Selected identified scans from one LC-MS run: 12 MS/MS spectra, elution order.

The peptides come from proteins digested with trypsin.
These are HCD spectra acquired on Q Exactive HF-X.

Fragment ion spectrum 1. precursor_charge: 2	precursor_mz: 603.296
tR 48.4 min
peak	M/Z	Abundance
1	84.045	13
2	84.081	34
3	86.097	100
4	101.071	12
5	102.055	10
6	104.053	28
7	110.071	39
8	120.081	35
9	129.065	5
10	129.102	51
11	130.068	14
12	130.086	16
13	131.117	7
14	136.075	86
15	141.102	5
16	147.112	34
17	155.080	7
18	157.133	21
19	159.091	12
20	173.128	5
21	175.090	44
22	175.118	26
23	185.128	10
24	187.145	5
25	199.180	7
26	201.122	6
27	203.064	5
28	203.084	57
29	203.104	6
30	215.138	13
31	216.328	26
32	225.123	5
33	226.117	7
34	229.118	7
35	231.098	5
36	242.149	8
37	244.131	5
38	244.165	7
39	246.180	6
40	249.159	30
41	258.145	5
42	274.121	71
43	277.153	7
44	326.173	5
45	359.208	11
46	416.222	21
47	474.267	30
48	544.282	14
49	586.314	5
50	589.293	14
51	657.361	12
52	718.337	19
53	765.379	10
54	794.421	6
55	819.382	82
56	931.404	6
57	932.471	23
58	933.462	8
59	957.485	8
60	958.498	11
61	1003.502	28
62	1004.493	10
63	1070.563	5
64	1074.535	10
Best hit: MAAITEDGLER [0.99]
Calculated mass: 1204.5758 Da
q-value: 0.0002
Precursor neutral mass: 1204.577 Da
Fragment ions: 175.118 is y1; 474.267 is y4; 589.293 is y5; 718.337 is y6; 819.382 is y7; 932.471 is y8; 1003.502 is y9; 1074.535 is y10; 203.084 is b2; 274.121 is b3; 175.090 is a2; 157.133 is AI-CO internal; 185.128 is AI internal; 187.145 is IT-CO internal; 203.104 is TE-CO internal; 215.138 is IT internal; 231.098 is TE internal; 84.045 is E-H2O immonium; 86.097 is L/I immonium; 102.055 is E immonium; 104.053 is M immonium

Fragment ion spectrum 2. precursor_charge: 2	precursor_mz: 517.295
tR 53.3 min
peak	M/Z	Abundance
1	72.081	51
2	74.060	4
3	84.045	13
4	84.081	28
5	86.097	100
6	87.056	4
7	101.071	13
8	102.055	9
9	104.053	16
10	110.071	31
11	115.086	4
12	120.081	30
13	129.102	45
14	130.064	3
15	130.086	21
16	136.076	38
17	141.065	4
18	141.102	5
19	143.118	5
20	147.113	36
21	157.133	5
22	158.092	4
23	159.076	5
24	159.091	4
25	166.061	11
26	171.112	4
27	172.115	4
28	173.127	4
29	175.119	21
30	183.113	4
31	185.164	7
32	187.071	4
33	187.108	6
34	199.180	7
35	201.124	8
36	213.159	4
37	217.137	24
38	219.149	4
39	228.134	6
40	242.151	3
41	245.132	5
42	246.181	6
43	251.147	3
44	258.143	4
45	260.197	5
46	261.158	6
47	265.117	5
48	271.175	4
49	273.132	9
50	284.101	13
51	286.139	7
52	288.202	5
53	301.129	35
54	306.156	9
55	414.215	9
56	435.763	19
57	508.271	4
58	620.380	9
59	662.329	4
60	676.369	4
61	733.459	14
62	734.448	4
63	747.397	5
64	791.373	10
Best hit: YHLFVQVK [0.99]
Calculated mass: 1032.5757 Da
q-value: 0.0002
Precursor neutral mass: 1032.575 Da
Fragment ions: 147.113 is y1; 246.181 is y2; 620.380 is y5; 733.459 is y6; 435.763 is y7²⁺; 301.129 is b2; 414.215 is b3; 129.102 is y1-H2O; 130.086 is y1-NH3; 273.132 is a2; 228.134 is VQ internal; 251.147 is HL internal; 261.158 is LF internal; 72.081 is V immonium; 84.045 is Q-NH3 immonium; 84.081 is K-NH3 immonium; 86.097 is L/I immonium; 101.071 is Q immonium; 110.071 is H immonium; 120.081 is F immonium; 136.076 is Y immonium

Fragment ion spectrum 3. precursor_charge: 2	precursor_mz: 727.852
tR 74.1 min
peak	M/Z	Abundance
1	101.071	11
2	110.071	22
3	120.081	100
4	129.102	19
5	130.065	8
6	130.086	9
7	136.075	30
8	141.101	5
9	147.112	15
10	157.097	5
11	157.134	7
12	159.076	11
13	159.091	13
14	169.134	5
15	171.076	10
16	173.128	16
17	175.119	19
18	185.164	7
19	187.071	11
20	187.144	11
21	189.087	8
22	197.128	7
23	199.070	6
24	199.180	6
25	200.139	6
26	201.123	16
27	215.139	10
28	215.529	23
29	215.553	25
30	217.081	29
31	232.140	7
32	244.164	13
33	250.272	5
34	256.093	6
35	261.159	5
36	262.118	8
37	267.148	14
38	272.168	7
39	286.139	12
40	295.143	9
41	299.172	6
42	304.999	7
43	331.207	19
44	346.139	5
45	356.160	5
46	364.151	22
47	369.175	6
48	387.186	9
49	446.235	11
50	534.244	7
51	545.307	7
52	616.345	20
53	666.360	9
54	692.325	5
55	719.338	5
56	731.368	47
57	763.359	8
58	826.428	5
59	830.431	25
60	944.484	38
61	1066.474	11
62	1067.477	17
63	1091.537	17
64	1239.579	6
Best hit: TDFFNVDAVDVGR [0.99]
Calculated mass: 1453.6838 Da
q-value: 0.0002
Precursor neutral mass: 1453.689 Da
Fragment ions: 175.119 is y1; 232.140 is y2; 331.207 is y3; 446.235 is y4; 545.307 is y5; 616.345 is y6; 731.368 is y7; 830.431 is y8; 944.484 is y9; 1091.537 is y10; 217.081 is b2; 364.151 is b3; 199.070 is b2-H2O; 346.139 is b3-H2O; 189.087 is a2; 719.338 is prec-NH3²⁺; 129.102 is VG-CO internal; 157.097 is VG internal; 159.076 is DA-CO internal; 187.071 is DA internal; 262.118 is FN internal; 267.148 is FF-CO internal; 286.139 is VDA internal; 295.143 is FF internal; 120.081 is F immonium

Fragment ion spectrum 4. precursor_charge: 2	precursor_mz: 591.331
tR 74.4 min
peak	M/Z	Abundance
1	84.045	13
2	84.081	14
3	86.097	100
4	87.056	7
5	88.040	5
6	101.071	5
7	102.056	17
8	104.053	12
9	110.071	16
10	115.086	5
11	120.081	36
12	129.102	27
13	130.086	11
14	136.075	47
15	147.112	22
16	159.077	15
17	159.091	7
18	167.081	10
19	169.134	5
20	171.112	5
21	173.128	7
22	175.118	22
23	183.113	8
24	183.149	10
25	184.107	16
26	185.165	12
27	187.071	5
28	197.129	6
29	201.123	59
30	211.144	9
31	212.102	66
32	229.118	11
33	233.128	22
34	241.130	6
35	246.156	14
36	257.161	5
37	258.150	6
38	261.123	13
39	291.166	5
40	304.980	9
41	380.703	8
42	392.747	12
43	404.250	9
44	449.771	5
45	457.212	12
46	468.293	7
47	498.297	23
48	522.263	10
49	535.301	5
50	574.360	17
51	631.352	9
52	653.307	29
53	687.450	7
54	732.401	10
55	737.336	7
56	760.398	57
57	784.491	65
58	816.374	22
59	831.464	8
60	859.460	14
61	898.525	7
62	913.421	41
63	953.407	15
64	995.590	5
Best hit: DAPNPLGILGSK [0.99]
Calculated mass: 1180.6452 Da
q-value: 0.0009
Precursor neutral mass: 1180.647 Da
Fragment ions: 147.112 is y1; 291.166 is y3; 404.250 is y4; 574.360 is y6; 784.491 is y8; 392.747 is y8²⁺; 898.525 is y9; 449.771 is y9²⁺; 995.590 is y10; 498.297 is y10²⁺; 187.071 is b2; 129.102 is y1-H2O; 130.086 is y1-NH3; 760.398 is b8-H2O; 88.040 is a1; 159.077 is a2; 84.081 is K-NH3 immonium; 86.097 is L/I immonium; 87.056 is N immonium

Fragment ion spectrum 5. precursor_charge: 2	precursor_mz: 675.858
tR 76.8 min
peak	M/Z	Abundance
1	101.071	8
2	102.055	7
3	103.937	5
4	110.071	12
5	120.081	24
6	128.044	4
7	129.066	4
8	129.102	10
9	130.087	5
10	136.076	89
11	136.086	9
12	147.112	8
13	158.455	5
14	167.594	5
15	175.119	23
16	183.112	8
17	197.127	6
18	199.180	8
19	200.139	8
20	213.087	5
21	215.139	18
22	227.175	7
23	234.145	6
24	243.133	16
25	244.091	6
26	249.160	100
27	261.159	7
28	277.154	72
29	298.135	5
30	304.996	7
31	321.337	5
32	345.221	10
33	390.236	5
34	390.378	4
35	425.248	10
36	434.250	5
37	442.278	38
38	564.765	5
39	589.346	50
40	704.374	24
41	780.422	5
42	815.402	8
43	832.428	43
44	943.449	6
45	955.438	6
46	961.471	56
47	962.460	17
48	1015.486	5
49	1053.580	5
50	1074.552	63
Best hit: YLLEQDFPGLR [0.99]
Calculated mass: 1349.6980 Da
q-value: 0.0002
Precursor neutral mass: 1349.701 Da
Fragment ions: 175.119 is y1; 345.221 is y3; 442.278 is y4; 589.346 is y5; 704.374 is y6; 832.428 is y7; 961.471 is y8; 1074.552 is y9; 277.154 is b2; 390.236 is b3; 425.248 is y4-NH3; 815.402 is y7-NH3; 943.449 is y8-H2O; 249.160 is a2; 199.180 is LL-CO internal; 215.139 is LE-CO internal; 227.175 is LL internal; 243.133 is LE internal; 244.091 is QD internal; 101.071 is Q immonium; 102.055 is E immonium; 120.081 is F immonium; 136.076 is Y immonium

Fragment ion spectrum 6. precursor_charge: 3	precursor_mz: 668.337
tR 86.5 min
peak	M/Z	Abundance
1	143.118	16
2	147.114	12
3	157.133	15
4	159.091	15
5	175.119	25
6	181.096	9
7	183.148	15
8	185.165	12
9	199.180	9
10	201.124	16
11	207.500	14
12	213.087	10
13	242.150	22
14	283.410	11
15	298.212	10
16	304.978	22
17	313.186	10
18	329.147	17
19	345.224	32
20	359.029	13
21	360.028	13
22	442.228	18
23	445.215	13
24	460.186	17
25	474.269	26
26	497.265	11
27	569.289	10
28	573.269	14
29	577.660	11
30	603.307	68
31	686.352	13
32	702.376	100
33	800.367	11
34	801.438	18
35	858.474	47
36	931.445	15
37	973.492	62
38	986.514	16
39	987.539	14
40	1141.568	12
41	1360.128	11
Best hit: LQAEMIMGGVDGVVEEGLR [0.99]
Calculated mass: 2001.9863 Da
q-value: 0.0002
Precursor neutral mass: 2001.989 Da
Fragment ions: 175.119 is y1; 345.224 is y3; 474.269 is y4; 603.307 is y5; 702.376 is y6; 801.438 is y7; 858.474 is y8; 973.492 is y9; 242.150 is b2; 313.186 is b3; 442.228 is b4; 573.269 is b5; 686.352 is b6; 800.367 is b7-NH3; 329.147 is QAE internal; 460.186 is QAEM internal

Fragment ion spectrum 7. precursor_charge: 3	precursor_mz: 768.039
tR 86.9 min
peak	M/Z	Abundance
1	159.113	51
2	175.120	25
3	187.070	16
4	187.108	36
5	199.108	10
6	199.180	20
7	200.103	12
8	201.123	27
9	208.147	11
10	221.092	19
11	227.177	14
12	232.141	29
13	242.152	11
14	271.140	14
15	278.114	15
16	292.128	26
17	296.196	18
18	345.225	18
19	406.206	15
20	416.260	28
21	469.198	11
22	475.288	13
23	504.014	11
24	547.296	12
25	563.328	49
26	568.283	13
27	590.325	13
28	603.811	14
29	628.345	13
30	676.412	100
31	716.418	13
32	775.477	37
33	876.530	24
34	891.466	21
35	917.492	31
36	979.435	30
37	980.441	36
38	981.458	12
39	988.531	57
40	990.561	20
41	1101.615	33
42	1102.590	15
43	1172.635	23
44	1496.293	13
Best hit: SVEGGEEFQGEYNTVLFAIGR [0.99]
Calculated mass: 2301.0913 Da
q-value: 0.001
Precursor neutral mass: 2301.095 Da
Fragment ions: 175.120 is y1; 232.141 is y2; 345.225 is y3; 416.260 is y4; 563.328 is y5; 676.412 is y6; 775.477 is y7; 876.530 is y8; 990.561 is y9; 187.108 is b2; 159.113 is a2; 187.070 is EG internal; 201.123 is TV internal; 242.152 is AIG internal; 278.114 is YN internal

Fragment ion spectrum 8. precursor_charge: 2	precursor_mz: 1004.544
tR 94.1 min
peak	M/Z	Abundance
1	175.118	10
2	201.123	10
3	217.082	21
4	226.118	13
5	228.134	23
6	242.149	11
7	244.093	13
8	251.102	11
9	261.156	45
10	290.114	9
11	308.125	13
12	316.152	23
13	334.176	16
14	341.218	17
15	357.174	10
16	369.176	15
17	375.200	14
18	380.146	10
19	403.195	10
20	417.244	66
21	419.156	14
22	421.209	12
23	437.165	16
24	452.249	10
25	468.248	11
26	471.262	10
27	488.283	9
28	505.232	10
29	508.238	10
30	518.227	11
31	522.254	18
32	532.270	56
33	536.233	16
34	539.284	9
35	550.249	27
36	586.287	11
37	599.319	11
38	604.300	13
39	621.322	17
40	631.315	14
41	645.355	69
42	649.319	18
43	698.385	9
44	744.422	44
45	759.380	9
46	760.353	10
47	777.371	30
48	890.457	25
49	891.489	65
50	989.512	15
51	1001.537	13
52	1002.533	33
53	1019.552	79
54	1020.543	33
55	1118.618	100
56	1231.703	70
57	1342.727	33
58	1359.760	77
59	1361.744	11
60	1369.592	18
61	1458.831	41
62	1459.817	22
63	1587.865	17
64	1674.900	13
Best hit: LGYSEVQLVQFVIDGVNK [0.99]
Calculated mass: 2007.0677 Da
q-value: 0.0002
Precursor neutral mass: 2007.073 Da
Fragment ions: 261.156 is y2; 417.244 is y4; 532.270 is y5; 645.355 is y6; 744.422 is y7; 891.489 is y8; 1019.552 is y9; 1118.618 is y10; 1231.703 is y11; 1359.760 is y12; 1458.831 is y13; 1587.865 is y14; 1674.900 is y15; 334.176 is b3; 421.209 is b4; 550.249 is b5; 649.319 is b6; 777.371 is b7; 890.457 is b8; 989.512 is b9; 1001.537 is y9-H2O; 1002.533 is y9-NH3; 1342.727 is y12-NH3; 403.195 is b4-H2O; 631.315 is b6-H2O; 760.353 is b7-NH3; 522.254 is a5; 621.322 is a6; 217.082 is SE internal; 228.134 is VQ internal; 242.149 is QL internal; 251.102 is YS internal; 290.114 is GYS-H2O internal; 308.125 is GYS internal; 316.152 is SEV internal; 341.218 is VQL internal; 357.174 is EVQ internal; 375.200 is VQF internal; 380.146 is YSE internal; 437.165 is GYSE internal; 488.283 is LVQF internal

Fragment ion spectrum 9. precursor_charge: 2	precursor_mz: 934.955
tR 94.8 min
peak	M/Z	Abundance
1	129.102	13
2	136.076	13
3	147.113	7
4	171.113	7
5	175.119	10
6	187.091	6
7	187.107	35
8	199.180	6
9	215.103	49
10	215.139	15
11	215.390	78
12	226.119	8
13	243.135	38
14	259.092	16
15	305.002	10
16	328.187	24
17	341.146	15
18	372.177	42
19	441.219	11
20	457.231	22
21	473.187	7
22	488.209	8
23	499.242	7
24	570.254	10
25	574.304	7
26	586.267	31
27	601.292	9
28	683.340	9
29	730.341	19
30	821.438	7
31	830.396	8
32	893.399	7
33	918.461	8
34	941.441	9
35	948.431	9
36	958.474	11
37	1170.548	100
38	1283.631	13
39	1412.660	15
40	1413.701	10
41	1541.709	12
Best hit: DVLEELPDQFLEYMK [0.99]
Calculated mass: 1867.8914 Da
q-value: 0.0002
Precursor neutral mass: 1867.895 Da
Fragment ions: 147.113 is y1; 441.219 is y3; 570.254 is y4; 683.340 is y5; 830.396 is y6; 958.474 is y7; 1170.548 is y9; 1283.631 is y10; 1412.660 is y11; 1541.709 is y12; 215.103 is b2; 328.187 is b3; 457.231 is b4; 586.267 is b5; 129.102 is y1-H2O; 941.441 is y7-NH3; 187.107 is a2; 215.139 is LE-CO internal; 243.135 is LE internal; 259.092 is EE internal; 341.146 is PDQ internal; 372.177 is LEE internal; 601.292 is PDQFL internal; 730.341 is PDQFLE internal; 136.076 is Y immonium

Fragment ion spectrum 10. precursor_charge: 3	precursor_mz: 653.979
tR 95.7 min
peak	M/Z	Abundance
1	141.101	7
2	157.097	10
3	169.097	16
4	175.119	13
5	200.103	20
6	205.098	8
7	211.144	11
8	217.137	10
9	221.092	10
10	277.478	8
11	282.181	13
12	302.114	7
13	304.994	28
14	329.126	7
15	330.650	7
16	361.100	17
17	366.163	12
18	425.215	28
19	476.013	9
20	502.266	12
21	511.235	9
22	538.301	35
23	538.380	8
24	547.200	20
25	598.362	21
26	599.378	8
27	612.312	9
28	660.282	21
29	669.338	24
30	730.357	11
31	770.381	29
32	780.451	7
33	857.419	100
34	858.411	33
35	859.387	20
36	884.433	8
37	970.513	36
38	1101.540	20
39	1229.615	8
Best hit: MSC(cam)PAIAQMLSTMLYSR [0.99]
Calculated mass: 1958.9086 Da
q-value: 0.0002
Precursor neutral mass: 1958.915 Da
Fragment ions: 175.119 is y1; 425.215 is y3; 538.301 is y4; 669.338 is y5; 770.381 is y6; 857.419 is y7; 970.513 is y8; 1101.540 is y9; 1229.615 is y10; 547.200 is b5; 660.282 is b6; 859.387 is b8; 361.100 is b3-H2O; 141.101 is PA-CO internal; 169.097 is PA internal; 200.103 is AQ internal; 282.181 is PAI internal; 329.126 is C(cam)PA internal

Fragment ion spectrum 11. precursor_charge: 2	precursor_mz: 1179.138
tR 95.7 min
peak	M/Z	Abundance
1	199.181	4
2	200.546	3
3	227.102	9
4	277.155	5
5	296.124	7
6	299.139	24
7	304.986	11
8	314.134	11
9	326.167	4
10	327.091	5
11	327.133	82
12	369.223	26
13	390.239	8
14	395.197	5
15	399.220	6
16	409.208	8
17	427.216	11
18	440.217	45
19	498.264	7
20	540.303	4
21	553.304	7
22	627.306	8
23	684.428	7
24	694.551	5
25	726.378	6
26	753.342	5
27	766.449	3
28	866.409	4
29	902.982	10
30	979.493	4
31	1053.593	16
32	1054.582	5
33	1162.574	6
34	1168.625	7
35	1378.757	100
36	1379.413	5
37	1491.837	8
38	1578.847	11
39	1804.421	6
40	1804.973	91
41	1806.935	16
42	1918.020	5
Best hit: YYILPESLPIDTLLVEEPPR [0.99]
Calculated mass: 2356.2566 Da
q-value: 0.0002
Precursor neutral mass: 2356.261 Da
Fragment ions: 369.223 is y3; 498.264 is y4; 627.306 is y5; 726.378 is y6; 1053.593 is y9; 1168.625 is y10; 1378.757 is y12; 1491.837 is y13; 1578.847 is y14; 1804.973 is y16; 902.982 is y16²⁺; 1918.020 is y17; 327.133 is b2; 440.217 is b3; 553.304 is b4; 299.139 is a2; 227.102 is PE internal; 277.155 is YI internal; 296.124 is PES-H2O internal; 314.134 is PES internal; 390.239 is YIL internal; 427.216 is LPES internal; 540.303 is PIDTL internal

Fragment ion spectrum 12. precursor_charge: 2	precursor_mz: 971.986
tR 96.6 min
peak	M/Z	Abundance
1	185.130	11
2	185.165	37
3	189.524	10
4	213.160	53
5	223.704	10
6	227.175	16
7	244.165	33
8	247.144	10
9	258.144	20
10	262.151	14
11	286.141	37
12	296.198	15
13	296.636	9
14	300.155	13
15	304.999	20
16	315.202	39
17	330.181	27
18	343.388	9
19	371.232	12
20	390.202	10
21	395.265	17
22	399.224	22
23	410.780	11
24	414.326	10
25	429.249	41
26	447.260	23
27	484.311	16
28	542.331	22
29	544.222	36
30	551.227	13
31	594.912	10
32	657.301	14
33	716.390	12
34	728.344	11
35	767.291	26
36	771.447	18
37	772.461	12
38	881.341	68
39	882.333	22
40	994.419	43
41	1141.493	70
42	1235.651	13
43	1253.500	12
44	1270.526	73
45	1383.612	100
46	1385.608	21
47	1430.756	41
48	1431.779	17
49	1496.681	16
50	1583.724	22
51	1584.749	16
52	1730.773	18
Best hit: LVFSILEFLNSEC(cam)ESR [0.99]
Calculated mass: 1941.9506 Da
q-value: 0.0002
Precursor neutral mass: 1941.957 Da
Fragment ions: 262.151 is y2; 551.227 is y4; 767.291 is y6; 881.341 is y7; 994.419 is y8; 1141.493 is y9; 1270.526 is y10; 1383.612 is y11; 1496.681 is y12; 1583.724 is y13; 1730.773 is y14; 213.160 is b2; 447.260 is b4; 1253.500 is y10-NH3; 429.249 is b4-H2O; 542.331 is b5-H2O; 185.165 is a2; 227.175 is IL internal; 247.144 is VF internal; 390.202 is LEF internal